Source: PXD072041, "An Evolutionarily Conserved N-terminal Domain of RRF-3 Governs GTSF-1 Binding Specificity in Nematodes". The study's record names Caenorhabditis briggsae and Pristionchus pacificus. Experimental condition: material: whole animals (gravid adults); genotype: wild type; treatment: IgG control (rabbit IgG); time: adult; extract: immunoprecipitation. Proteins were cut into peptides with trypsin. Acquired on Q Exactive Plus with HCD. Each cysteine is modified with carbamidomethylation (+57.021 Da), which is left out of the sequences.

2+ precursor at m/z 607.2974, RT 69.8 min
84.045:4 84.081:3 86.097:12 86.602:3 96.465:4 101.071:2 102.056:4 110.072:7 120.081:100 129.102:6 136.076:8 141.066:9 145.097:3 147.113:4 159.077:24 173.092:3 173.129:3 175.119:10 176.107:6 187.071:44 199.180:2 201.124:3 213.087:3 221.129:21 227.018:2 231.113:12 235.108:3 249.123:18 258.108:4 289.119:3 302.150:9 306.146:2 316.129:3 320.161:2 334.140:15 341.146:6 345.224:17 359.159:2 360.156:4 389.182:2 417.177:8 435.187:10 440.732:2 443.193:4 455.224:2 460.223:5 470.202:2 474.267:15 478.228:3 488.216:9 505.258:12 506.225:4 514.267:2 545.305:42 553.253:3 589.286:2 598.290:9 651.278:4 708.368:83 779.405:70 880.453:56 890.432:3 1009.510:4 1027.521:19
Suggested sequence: GEFTAYAEGLR
Estimated confidence: 99%
Mods: none
Formula: C54H80N14O18
Calculated mass: 1212.5775 Da
Mass error: +2.3 ppm
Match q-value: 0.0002
Protein match: Uncharacterized protein (WBGene00102770, A0A454XJ89)
Residues: 53-63
Measured neutral mass: 1212.580 Da
Fragment assignments: 175.119 [y1]; 345.224 [y3]; 474.267 [y4]; 545.305 [y5]; 708.368 [y6]; 779.405 [y7]; 880.453 [y8]; 440.732 [y8^2+]; 1027.521 [y9]; 514.267 [y9^2+]; 187.071 [b2]; 334.140 [b3]; 435.187 [b4]; 506.225 [b5]; 1009.510 [y9-H2O]; 505.258 [y9-H2O^2+]; 316.129 [b3-H2O]; 417.177 [b4-H2O]; 488.216 [b5-H2O]; 651.278 [b6-H2O]; 159.077 [a2]; 306.146 [a3]; 478.228 [a5]; 598.290 [precursor-H2O^2+]; 145.097 [internal TA-CO]; 173.092 [internal TA]; 221.129 [internal FT-CO]; 231.113 [internal FT-H2O]; 235.108 [internal AY]; 249.123 [internal FT]; 258.108 [internal AEG]; 302.150 [internal FTA-H2O]; 320.161 [internal FTA]; 84.045 [imm E-H2O]; 86.097 [imm L/I]; 102.056 [imm E]; 120.081 [imm F]; 136.076 [imm Y]